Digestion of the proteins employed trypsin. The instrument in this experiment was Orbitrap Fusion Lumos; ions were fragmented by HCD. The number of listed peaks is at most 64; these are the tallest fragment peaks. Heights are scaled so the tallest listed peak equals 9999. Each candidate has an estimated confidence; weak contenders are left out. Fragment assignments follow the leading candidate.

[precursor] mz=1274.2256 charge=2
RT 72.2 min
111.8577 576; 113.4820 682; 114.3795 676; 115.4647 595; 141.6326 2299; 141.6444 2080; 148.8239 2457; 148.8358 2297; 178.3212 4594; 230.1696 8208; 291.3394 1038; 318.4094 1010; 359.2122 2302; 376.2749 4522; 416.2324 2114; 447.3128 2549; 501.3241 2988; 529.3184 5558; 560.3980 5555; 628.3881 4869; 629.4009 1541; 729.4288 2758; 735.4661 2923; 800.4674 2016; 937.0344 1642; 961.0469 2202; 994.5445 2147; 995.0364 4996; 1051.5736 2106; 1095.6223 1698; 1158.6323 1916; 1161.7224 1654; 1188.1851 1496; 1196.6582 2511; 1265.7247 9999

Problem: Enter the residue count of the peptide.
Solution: Residue count: 17.

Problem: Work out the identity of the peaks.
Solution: 376.27 -> y1, 447.31 -> y2, 560.40 -> y3, 1161.72 -> y6, 359.21 -> b1, 416.23 -> b2, 529.32 -> b3, 628.39 -> b4, 729.43 -> b5, 800.47 -> b6, 1158.63 -> b9, 994.54 -> b14++, 501.32 -> a3, 1265.72 -> precursor-NH3++, 230.17 -> whole tag

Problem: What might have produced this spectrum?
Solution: [+229.1629]-EGIVTATEQEVK[+229.1629]EDIAK[+229.1629]
Match probability: 99%